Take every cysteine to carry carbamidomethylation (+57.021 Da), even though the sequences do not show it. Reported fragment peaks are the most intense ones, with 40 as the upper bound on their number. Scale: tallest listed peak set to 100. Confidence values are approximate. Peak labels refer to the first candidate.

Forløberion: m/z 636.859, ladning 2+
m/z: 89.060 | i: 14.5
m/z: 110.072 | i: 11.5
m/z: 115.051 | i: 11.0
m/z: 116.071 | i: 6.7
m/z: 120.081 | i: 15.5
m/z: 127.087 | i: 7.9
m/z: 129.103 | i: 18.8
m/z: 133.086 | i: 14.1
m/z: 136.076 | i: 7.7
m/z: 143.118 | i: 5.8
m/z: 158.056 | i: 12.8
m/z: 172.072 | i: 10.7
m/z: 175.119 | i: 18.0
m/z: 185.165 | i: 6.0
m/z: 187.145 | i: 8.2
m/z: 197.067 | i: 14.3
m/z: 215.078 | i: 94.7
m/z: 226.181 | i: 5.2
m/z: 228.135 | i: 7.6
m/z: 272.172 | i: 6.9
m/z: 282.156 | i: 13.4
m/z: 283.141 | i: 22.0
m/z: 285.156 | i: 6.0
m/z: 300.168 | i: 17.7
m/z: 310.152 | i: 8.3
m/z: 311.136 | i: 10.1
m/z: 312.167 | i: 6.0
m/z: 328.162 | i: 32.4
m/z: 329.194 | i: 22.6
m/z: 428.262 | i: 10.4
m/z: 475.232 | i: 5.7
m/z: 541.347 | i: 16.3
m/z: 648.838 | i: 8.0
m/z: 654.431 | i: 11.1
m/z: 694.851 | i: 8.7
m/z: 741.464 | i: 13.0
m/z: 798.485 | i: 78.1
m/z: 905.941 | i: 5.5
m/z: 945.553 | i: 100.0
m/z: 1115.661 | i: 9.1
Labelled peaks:
m/z 175.119: y1 +R
m/z 272.172: y2 +P
m/z 329.194: y3 +G
m/z 428.262: y4 +V
m/z 541.347: y5 +I
m/z 654.431: y6 +I
m/z 741.464: y7 +S
m/z 798.485: y8 +G
m/z 945.553: y9 +F
m/z 1115.661: y11 +GL
m/z 158.056: b1 +[Carbamyl]-N
m/z 215.078: b2 +G
m/z 328.162: b3 +L
m/z 475.232: b4 +F
m/z 312.167: y3-NH3
m/z 197.067: b2-H2O
m/z 310.152: b3-H2O
m/z 311.136: b3-NH3
m/z 300.168: a3
m/z 120.081: imm F
Proposed sequence: [Carbamyl]-NGLFGSIIVGPR (confidence 85%)
Elemental formula: C57H93N17O16; Calculated monoisotopic mass: 1271.6986 Da; Bonds covered: 11 of 11; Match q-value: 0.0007; Protein match: Plastocyanin-like domain-containing protein (NITINOP_0723, A0A0S4KVS0); Precursor neutral mass: 1271.703 Da; Order taken from the database: none

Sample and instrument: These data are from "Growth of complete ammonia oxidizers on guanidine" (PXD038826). In terms of species, the sample is from Candidatus Nitrospira inopinata. Digestion was done with trypsin. Mass spectrometer: Q Exactive HF. Fragmentation method: HCD.